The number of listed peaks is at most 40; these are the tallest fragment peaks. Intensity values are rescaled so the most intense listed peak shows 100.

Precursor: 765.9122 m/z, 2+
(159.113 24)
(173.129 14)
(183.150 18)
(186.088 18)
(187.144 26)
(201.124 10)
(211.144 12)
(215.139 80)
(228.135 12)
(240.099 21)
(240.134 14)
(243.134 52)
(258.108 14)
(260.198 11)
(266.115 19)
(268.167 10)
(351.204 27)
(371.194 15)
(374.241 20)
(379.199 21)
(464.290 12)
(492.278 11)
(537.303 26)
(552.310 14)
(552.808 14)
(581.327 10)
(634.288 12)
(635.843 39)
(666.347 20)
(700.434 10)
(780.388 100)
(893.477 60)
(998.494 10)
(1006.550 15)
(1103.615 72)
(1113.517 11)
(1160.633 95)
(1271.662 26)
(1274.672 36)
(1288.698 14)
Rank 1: IEQGPLINEYNIK, 0.99
Monoisotopic mass: 1529.8090 Da | Precursor error: +0.6 ppm | Share of listed intensity explained: 74% | Bond coverage: 10 of 12 | Residues whose order the peaks leave open: I1-E2, I12-K13
Explained peaks: 260.20 = y2 | 374.24 = y3 | 537.30 = y4 | 666.35 = y5 | 780.39 = y6 | 893.48 = y7 | 1006.55 = y8 | 1103.62 = y9 | 552.31 = y9^2 | 1160.63 = y10 | 1288.70 = y11 | 243.13 = b2 | 371.19 = b3 | 1271.66 = y11-17 | 635.84 = y11-18^2 | 215.14 = a2 | 183.15 = PL-28 internal | 186.09 = QG internal | 211.14 = PL internal | 228.14 = IN internal | 240.10 = EQ-18 internal | 258.11 = EQ internal | 268.17 = GPL internal | 552.81 = y9^2 M+1

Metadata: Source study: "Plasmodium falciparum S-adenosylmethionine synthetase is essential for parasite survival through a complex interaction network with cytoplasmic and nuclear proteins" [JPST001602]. Biotin labelling (50 µM); streptavidin bead enrichment; SP3 tryptic digestion; nanoLC on HSS-T3 C18 with a 40-min gradient; Orbitrap Exploris 480 positive-mode DDA Top10; label-free quantification in MaxQuant; three technical replicates. Sample conditions: organism: Plasmodium falciparum; strain: NF54; extract: streptavidin pull-down of biotinylated proteins; method: nanoLC-MS/MS Orbitrap Exploris 480 DDA positive mode. The protease here was trypsin. The fragments were produced by HCD.